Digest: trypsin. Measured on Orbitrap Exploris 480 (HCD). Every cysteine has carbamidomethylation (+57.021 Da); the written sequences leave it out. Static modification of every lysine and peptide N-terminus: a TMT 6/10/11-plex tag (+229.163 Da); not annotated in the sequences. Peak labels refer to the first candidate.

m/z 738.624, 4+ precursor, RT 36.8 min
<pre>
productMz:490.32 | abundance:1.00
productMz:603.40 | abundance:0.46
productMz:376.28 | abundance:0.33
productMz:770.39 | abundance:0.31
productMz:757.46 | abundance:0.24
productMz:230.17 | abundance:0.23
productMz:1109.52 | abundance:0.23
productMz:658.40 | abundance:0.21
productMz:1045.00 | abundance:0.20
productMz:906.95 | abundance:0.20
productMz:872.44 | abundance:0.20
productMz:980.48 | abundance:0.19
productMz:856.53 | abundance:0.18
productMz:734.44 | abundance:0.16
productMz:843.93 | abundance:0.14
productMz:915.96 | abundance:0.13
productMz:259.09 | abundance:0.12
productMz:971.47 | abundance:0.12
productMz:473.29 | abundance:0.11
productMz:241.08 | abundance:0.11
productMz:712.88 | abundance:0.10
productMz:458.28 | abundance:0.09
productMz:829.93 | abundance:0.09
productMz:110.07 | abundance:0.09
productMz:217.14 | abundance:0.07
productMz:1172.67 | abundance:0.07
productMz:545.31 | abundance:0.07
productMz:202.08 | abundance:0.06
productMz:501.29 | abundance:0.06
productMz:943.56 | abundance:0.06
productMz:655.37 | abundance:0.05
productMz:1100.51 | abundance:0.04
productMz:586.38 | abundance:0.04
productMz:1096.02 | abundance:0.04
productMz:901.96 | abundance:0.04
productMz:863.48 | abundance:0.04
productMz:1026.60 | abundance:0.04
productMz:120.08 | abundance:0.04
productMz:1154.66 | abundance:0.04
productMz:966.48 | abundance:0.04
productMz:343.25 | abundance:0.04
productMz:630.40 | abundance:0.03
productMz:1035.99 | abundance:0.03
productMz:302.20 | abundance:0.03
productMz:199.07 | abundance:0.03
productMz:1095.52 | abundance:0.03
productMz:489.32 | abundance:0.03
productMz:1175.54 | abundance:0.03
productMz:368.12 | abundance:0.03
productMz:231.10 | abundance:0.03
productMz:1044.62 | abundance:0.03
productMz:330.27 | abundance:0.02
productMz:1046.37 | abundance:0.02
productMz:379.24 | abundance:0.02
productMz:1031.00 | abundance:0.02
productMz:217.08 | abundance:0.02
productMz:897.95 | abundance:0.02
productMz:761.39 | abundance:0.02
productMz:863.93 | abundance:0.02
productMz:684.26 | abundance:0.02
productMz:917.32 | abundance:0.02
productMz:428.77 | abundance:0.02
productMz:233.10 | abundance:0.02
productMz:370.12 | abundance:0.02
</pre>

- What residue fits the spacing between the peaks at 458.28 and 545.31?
  A difference of 87.03 is observed; it matches serine (S), residue mass 87.03.

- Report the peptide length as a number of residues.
  It has 22 residues.

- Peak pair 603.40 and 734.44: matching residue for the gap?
  Observed difference: 131.04. Matching residue: methionine (M). Residue mass: 131.04.

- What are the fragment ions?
  376.28 y1 +K
490.32 y2 +N
603.40 y3 +L
302.20 y3^2
734.44 y4 +M
863.48 y5 +E
343.25 b1 +I
458.28 b2 +D
545.31 b3 +S
658.40 b4 +I
757.46 b5 +V
856.53 b6 +V
943.56 b7 +S
1044.62 b8 +T
1172.67 b9 +Q
655.37 b10^2 +H
712.88 b11^2 +D
770.39 b12^2 +D
843.93 b13^2 +F
872.44 b14^2 +G
915.96 b15^2 +S
980.48 b16^2 +E
1045.00 b17^2 +E
1109.52 b18^2 +E
473.29 y2-NH3
586.38 y3-NH3
1026.60 b8-H2O
1154.66 b9-H2O
761.39 b12-H2O^2
863.93 b14-NH3^2
906.95 b15-H2O^2
971.47 b16-H2O^2
1035.99 b17-H2O^2
1100.51 b18-H2O^2
630.40 a4
199.07 int SE-H2O
217.08 int SE
231.10 int EE-CO
241.08 int EE-H2O
259.09 int EE
368.12 int HDD
110.07 Imm-H
120.08 Imm-F
230.17 intact tag

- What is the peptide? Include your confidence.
  - IDSIVVSTQHDDFGSEEEMLNK (99%)

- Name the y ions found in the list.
  y1, y2, y3, y4 and y5.

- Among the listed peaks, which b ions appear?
  b1, b2, b3, b4, b5, b6, b7, b8, b9, b10, b11, b12, b13, b14, b15, b16, b17 and b18.

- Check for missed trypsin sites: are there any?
  It has none.

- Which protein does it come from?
  S-adenosylmethionine synthase (metK, A0AAJ1R8C2, Chryseobacterium gambrini), residues 190 to 211.